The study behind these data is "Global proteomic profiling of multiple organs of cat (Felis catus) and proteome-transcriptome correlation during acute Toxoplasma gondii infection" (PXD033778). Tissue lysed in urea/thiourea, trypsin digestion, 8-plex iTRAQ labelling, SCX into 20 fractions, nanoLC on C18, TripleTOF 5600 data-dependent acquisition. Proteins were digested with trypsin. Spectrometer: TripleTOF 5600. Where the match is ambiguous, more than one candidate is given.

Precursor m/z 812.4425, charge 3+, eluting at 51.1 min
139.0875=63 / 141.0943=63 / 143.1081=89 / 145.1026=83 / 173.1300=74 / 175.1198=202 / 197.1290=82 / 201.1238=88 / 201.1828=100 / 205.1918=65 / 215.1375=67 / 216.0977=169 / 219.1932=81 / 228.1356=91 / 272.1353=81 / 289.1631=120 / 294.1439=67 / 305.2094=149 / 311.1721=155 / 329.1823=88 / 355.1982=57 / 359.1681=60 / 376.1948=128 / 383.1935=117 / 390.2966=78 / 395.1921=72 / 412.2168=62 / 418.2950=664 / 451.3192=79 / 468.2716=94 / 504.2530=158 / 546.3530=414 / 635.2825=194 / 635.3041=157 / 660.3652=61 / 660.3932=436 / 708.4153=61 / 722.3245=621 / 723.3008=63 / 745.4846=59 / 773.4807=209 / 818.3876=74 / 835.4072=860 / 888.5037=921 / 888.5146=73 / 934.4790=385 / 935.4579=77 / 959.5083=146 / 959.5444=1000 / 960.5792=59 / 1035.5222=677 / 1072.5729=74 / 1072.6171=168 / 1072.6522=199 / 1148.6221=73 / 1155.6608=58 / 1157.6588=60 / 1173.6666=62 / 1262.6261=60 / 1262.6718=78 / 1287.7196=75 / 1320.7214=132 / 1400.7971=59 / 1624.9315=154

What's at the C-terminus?
Arginine (R)

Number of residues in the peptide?
Length: 19 residues.

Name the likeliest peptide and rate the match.
(itraq8)-LQNLDALTNLTVLSMQSNR
P(correct): 99%

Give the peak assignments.
173.1300 is internal TV-28; 175.1198 is y1; 197.1290 is internal LT-18; 201.1238 is internal TV; 215.1375 is internal LT; 216.0977 is internal TN; 228.1356 is internal NL; 272.1353 is y2-17; 289.1631 is y2; 305.2094 is intact tag; 311.1721 is internal LTN-18; 329.1823 is internal LTN; 359.1681 is y3-17; 376.1948 is y3; 390.2966 is a1; 418.2950 is b1; 504.2530 is y4; 546.3530 is b2; 635.2825 is y5; 660.3932 is b3; 722.3245 is y6; 745.4846 is a4; 773.4807 is b4; 818.3876 is y7-17; 835.4072 is y7; 888.5146 is b5; 934.4790 is y8; 959.5444 is b6; 1035.5222 is y9; 1072.6171 is b7; 1148.6221 is y10; 1155.6608 is b8-18; 1173.6666 is b8; 1262.6718 is y11; 1287.7196 is b9; 1400.7971 is b10

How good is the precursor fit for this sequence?
Computed m/z 812.4458, giving -4.1 ppm error.

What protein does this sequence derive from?
Protein phosphatase 1 regulatory subunit 7 (PPP1R7, A0ABI7XGP7), residues 217 to 235.

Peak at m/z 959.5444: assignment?
m/z 959.5444 represents b6, namely the first 6 residues (LQNLDA), charge 1+.